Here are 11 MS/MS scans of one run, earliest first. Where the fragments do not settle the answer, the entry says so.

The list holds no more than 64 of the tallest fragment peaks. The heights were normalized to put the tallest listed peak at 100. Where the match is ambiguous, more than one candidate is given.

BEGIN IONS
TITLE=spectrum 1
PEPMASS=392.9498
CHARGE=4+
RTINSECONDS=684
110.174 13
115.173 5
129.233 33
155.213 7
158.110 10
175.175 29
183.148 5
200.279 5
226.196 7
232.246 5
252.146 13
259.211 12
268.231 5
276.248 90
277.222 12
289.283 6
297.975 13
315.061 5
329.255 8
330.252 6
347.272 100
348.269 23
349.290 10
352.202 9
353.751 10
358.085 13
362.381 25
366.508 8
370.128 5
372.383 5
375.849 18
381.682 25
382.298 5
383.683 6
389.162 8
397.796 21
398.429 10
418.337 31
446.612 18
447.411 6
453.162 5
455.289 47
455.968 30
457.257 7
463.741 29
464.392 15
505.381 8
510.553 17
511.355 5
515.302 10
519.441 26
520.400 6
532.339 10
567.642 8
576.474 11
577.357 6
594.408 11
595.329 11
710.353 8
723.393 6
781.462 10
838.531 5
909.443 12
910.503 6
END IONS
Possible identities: {"KASGLHEADQNAATR": 0.60}
Assignments: 723.393 b7; 909.443 b9

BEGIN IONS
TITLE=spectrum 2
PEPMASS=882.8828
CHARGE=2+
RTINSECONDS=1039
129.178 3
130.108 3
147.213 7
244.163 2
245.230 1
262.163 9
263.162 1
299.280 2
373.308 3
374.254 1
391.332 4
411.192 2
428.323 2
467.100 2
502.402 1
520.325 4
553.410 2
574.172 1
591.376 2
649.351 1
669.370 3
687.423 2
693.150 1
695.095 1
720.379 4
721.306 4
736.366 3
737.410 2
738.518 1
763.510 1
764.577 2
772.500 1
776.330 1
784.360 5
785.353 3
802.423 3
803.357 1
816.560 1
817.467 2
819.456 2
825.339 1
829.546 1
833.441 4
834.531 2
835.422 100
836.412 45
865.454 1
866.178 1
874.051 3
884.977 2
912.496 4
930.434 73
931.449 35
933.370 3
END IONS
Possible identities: {"AAREYEDPPSEEEDK": 0.60}
Assignments: 411.192 b4-NH3

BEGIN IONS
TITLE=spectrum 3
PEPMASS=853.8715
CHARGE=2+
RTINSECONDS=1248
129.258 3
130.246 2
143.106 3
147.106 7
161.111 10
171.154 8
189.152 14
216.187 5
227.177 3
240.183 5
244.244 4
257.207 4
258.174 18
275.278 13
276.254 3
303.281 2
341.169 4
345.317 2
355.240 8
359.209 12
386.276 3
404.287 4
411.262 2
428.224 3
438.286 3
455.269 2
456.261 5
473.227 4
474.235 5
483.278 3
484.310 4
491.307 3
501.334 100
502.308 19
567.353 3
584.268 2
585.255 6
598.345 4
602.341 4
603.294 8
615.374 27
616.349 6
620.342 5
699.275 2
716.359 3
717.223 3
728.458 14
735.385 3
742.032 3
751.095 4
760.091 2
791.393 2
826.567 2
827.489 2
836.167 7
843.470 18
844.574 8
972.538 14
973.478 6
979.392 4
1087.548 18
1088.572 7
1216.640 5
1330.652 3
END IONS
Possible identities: {"TSSTNEDEDLNPEQK": 0.60}
Assignments: none made

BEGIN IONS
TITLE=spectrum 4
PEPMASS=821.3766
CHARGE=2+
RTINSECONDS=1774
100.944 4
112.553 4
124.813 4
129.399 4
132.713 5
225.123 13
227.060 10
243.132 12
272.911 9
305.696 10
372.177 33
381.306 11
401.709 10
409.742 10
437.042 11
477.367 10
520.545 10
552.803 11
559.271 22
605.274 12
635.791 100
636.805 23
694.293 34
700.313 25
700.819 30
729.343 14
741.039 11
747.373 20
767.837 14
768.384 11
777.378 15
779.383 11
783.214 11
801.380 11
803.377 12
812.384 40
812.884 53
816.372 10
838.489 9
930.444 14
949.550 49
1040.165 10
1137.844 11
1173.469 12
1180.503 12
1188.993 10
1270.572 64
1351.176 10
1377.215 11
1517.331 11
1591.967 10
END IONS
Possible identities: {"EIEPDGAELEGPEEK": 0.90}
Mass error: -1.9 ppm | Stretches of unproven order: E1-I2, P4-A7, E8-E10, G11-K15
Assignments: 225.123 b2-H2O; 243.132 b2; 372.177 b3; 559.271 y5; 635.791 y12^2; 694.293 b7-H2O; 700.313 y13^2; 700.819 y13^2 M+1; 812.384 p-H2O^2; 812.884 p-H2O^2 M+1; 930.444 y8; 1270.572 y12

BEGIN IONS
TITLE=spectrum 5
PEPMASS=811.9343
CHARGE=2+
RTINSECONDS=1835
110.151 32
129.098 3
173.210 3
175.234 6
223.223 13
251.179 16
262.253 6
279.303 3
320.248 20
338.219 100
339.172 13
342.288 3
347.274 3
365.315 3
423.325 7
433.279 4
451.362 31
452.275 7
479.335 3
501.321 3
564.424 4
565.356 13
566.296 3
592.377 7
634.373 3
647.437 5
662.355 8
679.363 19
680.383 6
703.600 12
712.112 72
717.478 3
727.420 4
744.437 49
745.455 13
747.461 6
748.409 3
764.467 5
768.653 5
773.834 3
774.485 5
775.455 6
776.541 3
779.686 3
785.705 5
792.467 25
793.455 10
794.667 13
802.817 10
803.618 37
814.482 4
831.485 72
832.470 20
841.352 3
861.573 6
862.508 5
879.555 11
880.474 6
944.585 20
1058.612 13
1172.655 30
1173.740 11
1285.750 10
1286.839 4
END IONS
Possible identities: {"SLHINNISPGNTISR": 0.60}
Assignments: 679.363 b6

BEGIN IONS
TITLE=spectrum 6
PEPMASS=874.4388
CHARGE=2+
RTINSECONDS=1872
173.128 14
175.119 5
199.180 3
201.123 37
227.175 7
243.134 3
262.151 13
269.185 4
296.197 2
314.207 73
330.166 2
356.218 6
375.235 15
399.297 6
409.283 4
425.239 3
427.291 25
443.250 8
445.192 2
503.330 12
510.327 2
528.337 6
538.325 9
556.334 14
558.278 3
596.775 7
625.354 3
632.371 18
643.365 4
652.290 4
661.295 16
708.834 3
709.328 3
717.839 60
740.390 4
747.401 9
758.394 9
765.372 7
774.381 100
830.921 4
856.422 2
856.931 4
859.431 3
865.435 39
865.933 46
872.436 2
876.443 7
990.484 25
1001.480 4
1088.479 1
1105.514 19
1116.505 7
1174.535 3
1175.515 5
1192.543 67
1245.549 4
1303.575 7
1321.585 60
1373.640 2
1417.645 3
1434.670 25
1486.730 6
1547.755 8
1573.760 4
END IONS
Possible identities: {"SILLESDNEDEKLSR": 0.99}
Mass error: -0.3 ppm | Stretches of unproven order: none
Assignments: 173.128 a2; 175.119 y1; 199.180 internal IL-CO; 201.123 b2; 227.175 internal IL; 243.134 internal LE; 262.151 y2; 296.197 b3-H2O; 314.207 b3; 330.166 internal LES; 356.218 internal LLE; 375.235 y3; 399.297 a4; 409.283 b4-H2O; 427.291 b4; 443.250 internal LLES; 445.192 internal LESD; 503.330 y4; 528.337 a5; 538.325 b5-H2O; 556.334 b5; 596.775 y10^2; 625.354 b6-H2O; 632.371 y5; 643.365 b6; 652.290 y11-H2O^2; 661.295 y11^2; 708.834 y12-H2O^2; 709.328 y12-NH3^2; 717.839 y12^2; 747.401 y6; 758.394 b7; 765.372 y13-H2O^2; 774.381 y13^2; 830.921 y14^2; 865.435 p-H2O^2; 865.933 p-NH3^2; 872.436 b8; 876.443 y7; 990.484 y8; 1001.480 b9; 1088.479 y9-NH3; 1105.514 y9; 1116.505 b10; 1174.535 y10-H2O; 1175.515 y10-NH3; 1192.543 y10; 1245.549 b11; 1303.575 y11-H2O; 1321.585 y11; 1373.640 b12; 1417.645 y12-NH3; 1434.670 y12; 1486.730 b13; 1547.755 y13; 1573.760 b14

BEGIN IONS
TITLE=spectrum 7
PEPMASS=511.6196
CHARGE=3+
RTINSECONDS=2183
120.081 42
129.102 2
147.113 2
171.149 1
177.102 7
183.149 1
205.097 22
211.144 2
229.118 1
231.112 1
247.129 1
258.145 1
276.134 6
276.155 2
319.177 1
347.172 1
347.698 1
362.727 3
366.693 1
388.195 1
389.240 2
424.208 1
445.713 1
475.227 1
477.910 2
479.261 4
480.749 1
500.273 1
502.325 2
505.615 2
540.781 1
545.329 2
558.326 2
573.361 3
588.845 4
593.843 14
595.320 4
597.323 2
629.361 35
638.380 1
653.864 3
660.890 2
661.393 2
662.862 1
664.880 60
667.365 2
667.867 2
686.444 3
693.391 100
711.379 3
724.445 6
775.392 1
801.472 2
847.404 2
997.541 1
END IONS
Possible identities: {"FGAAARSADLALLEK": 0.99}
Mass error: +0.7 ppm | Stretches of unproven order: R6-A8
Assignments: 120.081 immonium F; 129.102 y1-H2O; 147.113 y1; 177.102 a2; 205.097 b2; 229.118 internal DL; 258.145 y2-H2O; 276.134 b3; 276.155 y2; 319.177 a4; 347.172 b4; 366.693 b8^2; 389.240 y3; 424.208 b9^2; 480.749 b10^2; 502.325 y4; 505.615 p-H2O^3; 558.326 y10^2; 573.361 y5; 593.843 y11^2; 664.880 y13^2; 686.444 y6; 693.391 y14^2; 801.472 y7; 847.404 b9

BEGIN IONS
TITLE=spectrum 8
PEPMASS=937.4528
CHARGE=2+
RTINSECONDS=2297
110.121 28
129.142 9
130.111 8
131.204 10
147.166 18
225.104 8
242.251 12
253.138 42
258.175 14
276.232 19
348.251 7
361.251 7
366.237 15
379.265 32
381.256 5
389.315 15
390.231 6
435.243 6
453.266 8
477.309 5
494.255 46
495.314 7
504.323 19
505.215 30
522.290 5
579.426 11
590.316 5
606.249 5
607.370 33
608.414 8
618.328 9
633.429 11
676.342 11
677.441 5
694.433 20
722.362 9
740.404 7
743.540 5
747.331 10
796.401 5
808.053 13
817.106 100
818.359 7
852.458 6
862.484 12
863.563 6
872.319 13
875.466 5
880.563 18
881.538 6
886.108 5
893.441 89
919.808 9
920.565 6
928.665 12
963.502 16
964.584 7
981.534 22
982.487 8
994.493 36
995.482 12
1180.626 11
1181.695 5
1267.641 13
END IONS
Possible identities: {"LQHDLSWTPYEDIEK": 0.60}
Assignments: 676.342 b6-H2O; 893.441 y7

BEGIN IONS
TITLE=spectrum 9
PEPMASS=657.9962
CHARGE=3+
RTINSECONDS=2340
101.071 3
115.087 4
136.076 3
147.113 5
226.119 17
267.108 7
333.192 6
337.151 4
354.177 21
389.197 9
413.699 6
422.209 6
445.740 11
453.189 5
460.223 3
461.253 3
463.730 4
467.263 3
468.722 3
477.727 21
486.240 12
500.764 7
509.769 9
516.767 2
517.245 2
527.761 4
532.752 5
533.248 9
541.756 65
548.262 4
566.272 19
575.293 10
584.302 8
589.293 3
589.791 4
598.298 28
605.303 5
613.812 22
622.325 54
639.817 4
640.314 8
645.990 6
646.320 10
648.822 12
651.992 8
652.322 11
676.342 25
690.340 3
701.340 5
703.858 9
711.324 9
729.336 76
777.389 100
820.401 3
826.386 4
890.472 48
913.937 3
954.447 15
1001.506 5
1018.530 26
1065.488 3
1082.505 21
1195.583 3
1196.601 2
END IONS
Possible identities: {"EHWLYPQQITTNQWK": 0.95}
Mass error: +1.5 ppm | Stretches of unproven order: E1-H2
Assignments: 101.071 immonium Q; 136.076 immonium Y; 147.113 y1; 226.119 internal PQ; 267.108 b2; 333.192 y2; 354.177 internal PQQ; 389.197 y6^2; 413.699 b6^2; 445.740 y7^2; 453.189 b3; 461.253 y3; 467.263 internal PQQI; 468.722 b7-H2O^2; 477.727 b7^2; 500.764 y8-H2O^2; 509.769 y8^2; 532.752 b8-H2O^2; 533.248 b8-NH3^2; 541.756 b8^2; 548.262 b4-H2O; 566.272 b4; 575.293 y4; 589.293 b9-H2O^2; 589.791 b9-NH3^2; 598.298 b9^2; 613.812 y10-NH3^2; 622.325 y10^2; 639.817 b10-H2O^2; 640.314 b10-NH3^2; 648.822 b10^2; 651.992 p-H2O^3; 652.322 p-NH3^3; 676.342 y5; 690.340 b11-H2O^2; 701.340 a5; 703.858 y11^2; 711.324 b5-H2O; 729.336 b5; 777.389 y6; 820.401 b13^2; 826.386 b6; 890.472 y7; 954.447 b7; 1001.506 y8-NH3; 1018.530 y8; 1065.488 b8-NH3; 1082.505 b8; 1195.583 b9

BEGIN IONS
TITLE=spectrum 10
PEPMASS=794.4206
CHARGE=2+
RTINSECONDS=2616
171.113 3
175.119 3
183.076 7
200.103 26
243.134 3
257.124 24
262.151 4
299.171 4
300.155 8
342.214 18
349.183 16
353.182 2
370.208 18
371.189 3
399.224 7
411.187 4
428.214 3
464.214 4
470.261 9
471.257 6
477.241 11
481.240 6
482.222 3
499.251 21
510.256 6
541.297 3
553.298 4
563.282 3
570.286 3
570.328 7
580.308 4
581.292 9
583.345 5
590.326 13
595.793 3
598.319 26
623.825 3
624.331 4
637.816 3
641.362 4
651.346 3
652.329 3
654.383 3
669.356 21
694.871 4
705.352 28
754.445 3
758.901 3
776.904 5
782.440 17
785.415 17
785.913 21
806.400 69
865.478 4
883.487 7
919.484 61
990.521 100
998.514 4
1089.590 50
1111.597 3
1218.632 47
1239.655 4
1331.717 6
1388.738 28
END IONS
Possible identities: {"AQGLEVALTDLQSSR": 0.99}
Mass error: +0.2 ppm | Stretches of unproven order: none
Assignments: 171.113 internal GL; 175.119 y1; 183.076 b2-NH3; 200.103 b2; 243.134 internal LE; 257.124 b3; 262.151 y2; 299.171 internal QGL; 300.155 internal GLE; 342.214 a4; 349.183 y3; 353.182 b4-NH3; 370.208 b4; 399.224 internal GLEV; 428.214 internal QGLE; 471.257 a5; 477.241 y4; 481.240 b5-H2O; 482.222 b5-NH3; 499.251 b5; 570.328 a6; 580.308 b6-H2O; 581.292 b6-NH3; 590.326 y5; 598.319 b6; 641.362 a7; 651.346 b7-H2O; 652.329 b7-NH3; 669.356 b7; 694.871 y13^2; 705.352 y6; 754.445 a8; 758.901 y14^2; 782.440 b8; 785.415 p-H2O^2; 785.913 p-NH3^2; 806.400 y7; 865.478 b9-H2O; 883.487 b9; 919.484 y8; 990.521 y9; 998.514 b10; 1089.590 y10; 1111.597 b11; 1218.632 y11; 1239.655 b12; 1331.717 y12; 1388.738 y13

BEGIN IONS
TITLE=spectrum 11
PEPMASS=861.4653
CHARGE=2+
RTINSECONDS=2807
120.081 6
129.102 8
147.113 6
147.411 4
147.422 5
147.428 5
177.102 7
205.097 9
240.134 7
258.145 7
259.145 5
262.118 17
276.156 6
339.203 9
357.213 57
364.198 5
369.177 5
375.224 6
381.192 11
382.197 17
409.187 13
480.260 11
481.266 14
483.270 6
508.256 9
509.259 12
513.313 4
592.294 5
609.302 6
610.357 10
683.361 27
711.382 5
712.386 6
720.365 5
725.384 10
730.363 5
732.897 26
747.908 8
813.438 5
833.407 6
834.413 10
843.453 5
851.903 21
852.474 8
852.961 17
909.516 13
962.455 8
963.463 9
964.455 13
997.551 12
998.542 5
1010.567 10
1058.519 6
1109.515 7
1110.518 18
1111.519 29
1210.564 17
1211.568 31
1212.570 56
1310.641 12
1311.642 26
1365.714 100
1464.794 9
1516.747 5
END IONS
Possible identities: {"KEVPGVDFSITQFVR": 0.90}
Mass error: +0.7 ppm | Stretches of unproven order: K1-E2, P4-V6, F8-R15
Assignments: 120.081 immonium F; 240.134 b2-H2O; 258.145 b2; 339.203 b3-H2O; 357.213 b3; 369.177 internal PGVD; 610.357 b6; 683.361 y12^2; 725.384 b7; 732.897 y13^2; 852.474 p-H2O^2; 852.961 p-NH3^2; 997.551 y8; 1365.714 y12; 1464.794 y13

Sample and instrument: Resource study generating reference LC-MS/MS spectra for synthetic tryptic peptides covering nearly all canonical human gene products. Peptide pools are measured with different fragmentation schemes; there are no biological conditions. Experimental condition: run type: standard. MS/MS fragmentation: HCD. The peptides are synthetic standards.